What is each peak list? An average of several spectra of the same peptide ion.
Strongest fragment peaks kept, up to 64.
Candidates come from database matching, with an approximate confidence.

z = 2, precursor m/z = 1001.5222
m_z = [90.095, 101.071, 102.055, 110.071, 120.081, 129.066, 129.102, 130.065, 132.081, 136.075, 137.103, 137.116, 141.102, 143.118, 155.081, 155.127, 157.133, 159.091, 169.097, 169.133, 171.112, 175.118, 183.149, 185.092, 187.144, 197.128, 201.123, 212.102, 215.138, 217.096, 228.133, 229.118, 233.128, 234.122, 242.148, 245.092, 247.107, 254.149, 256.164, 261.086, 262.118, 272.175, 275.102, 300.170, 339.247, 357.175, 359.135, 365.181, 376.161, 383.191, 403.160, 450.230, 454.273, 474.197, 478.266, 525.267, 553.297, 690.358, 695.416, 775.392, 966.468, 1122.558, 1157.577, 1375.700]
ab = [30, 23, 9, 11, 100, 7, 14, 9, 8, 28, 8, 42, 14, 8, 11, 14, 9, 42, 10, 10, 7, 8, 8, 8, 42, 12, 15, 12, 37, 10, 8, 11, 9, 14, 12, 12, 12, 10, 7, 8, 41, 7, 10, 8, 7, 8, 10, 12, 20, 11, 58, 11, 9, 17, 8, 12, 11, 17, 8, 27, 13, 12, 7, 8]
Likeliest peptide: FNNFINDSLLEGAIDALK[+8.0142]
Probability: 0.90
Molecular formula: C84[13C]6H140N20[15N]2O29; Monoisotopic mass: 2001.0299 Da; Explained intensity: 30%; Cleavages seen: 6 of 17; Protein match: 6,7-dimethyl-8-ribityllumazine synthase (ribE, P61714); Protein positions: 22-39
Peak labels:
120.081 immonium F
137.116 y1-H2O
262.118 b2
376.161 b3
155.127 y1
234.122 a2
242.148 internal GAI
245.092 b2-NH3
359.135 b3-NH3
102.055 immonium E
454.273 y4
357.175 internal GAID
695.416 y7
339.247 y3

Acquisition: Sample species: Escherichia coli. Acquired with HCD fragmentation.